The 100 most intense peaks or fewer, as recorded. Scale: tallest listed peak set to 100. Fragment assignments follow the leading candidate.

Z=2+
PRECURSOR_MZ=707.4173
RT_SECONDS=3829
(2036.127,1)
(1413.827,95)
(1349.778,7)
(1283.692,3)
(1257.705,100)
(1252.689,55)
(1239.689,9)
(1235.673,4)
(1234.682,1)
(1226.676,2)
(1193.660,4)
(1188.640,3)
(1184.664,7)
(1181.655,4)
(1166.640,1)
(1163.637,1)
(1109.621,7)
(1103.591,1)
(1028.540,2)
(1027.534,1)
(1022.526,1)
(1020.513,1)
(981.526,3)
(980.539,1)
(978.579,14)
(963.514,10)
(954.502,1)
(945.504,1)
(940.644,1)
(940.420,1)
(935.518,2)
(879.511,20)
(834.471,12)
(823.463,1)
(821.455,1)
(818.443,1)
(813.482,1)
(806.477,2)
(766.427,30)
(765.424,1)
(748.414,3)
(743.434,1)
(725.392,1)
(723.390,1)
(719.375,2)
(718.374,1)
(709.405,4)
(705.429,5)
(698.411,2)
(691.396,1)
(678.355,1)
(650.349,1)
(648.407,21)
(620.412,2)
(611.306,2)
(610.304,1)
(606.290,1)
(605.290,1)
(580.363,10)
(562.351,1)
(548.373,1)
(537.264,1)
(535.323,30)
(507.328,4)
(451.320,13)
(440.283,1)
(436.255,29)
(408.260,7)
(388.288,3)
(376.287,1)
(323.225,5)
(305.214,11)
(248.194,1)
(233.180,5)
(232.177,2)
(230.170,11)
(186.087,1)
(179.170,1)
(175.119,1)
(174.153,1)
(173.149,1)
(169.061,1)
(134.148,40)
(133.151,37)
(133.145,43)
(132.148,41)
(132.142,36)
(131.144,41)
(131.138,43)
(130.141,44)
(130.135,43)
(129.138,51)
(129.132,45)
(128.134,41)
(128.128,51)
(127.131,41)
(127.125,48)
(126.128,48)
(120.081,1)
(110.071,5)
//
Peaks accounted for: 1413.827 (p), 128.128 (reporter), 129.138 (reporter), 127.125 (reporter), 126.128 (reporter), 129.132 (reporter), 130.141 (reporter), 131.138 (reporter), 133.145 (reporter), 130.135 (reporter), 131.144 (reporter), 132.148 (reporter), 128.134 (reporter), 127.131 (reporter), 134.148 (reporter), 133.151 (reporter), 132.142 (reporter), 766.427 (y4), 535.323 (b2), 436.255 (b1), 648.407 (b3), 879.511 (y5), 978.579 (y6), 451.320 (y1), 834.471 (b5), 305.214 (tag ion), 963.514 (b6), 580.363 (y2), 408.260 (a1), 705.429 (b4), 709.405 (y3), 507.328 (a2), 748.414 (y4-H2O), 620.412 (a3), 806.477 (a5), 698.411 (p-H2O++), 935.518 (a6), 562.351 (y2-H2O), 691.396 (y3-H2O), 945.504 (b6-H2O)
Candidate sequences:
* (tmtpro)-MVIGEEK(tmtpro) [near certain]
Monoisotopic mass: 1412.8194 Da
Share of listed intensity explained: 79%
Bond coverage: 6 of 6
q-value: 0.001
Protein match: Phosphatidate cytidylyltransferase, mitochondrial (Tamm41, D3ZKT0)
Protein positions: 192-198
Species: Rattus norvegicus
Neutral mass: 1412.820 Da
Order not shown by the fragments: none

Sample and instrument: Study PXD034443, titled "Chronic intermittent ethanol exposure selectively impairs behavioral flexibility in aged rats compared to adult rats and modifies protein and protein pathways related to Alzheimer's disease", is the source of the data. The sample under study is from Rattus norvegicus. The sample: material: hippocampus; time: young adult (8 weeks old at start); tmt mix: ethanol gavage and water gavage rats; fraction: 4. Proteins were subjected to digestion with trypsin. The experiment used Q Exactive HF as its mass spectrometer.